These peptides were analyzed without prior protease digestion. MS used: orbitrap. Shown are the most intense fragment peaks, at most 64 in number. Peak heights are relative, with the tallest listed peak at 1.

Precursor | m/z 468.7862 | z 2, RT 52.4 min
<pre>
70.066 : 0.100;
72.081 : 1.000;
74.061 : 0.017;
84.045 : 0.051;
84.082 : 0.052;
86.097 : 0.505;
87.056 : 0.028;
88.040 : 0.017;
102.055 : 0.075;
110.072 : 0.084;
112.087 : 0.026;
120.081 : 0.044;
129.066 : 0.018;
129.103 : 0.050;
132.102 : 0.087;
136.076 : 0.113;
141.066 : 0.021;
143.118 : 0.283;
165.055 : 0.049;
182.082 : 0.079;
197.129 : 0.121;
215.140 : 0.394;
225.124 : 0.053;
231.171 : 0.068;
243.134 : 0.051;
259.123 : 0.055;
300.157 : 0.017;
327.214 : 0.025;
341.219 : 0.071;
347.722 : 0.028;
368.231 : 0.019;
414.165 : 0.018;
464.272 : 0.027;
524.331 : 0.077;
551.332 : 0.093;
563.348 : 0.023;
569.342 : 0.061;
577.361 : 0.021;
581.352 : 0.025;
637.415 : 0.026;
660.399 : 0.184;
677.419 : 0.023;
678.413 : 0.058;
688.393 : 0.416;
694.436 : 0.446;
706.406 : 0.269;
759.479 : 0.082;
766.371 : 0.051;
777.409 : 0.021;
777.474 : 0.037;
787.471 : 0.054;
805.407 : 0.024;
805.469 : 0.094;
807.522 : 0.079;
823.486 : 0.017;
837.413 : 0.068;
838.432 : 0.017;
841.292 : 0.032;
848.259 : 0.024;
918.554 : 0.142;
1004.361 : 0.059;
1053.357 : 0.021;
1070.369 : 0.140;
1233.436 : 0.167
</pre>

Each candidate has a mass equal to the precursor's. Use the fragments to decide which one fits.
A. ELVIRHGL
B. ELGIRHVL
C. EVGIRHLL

Select B (ELGIRHVL). In terms of matched b and y ions, the counts are 6 for A, 13 for B and 3 for C.

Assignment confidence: confident, 99%
What each peak is: {"y1": 132.102, "y2": 231.171, "y3": 368.231, "y4": 524.331, "y5": 637.415, "y6": 694.436, "y6 2+": 347.722, "y7": 807.522, "b2": 243.134, "b3": 300.157, "b5": 569.342, "b6": 706.406, "b7": 805.469, "b2-H2O": 225.124, "b5-H2O": 551.332, "b6-H2O": 688.393, "a1": 102.055, "a2": 215.140, "a7": 777.474, "internal GIR": 327.214, "internal GIRH": 464.272, "V immonium": 72.081, "E-H2O immonium": 84.045, "L/I immonium": 86.097, "H immonium": 110.072, "R-NH3 immonium": 112.087}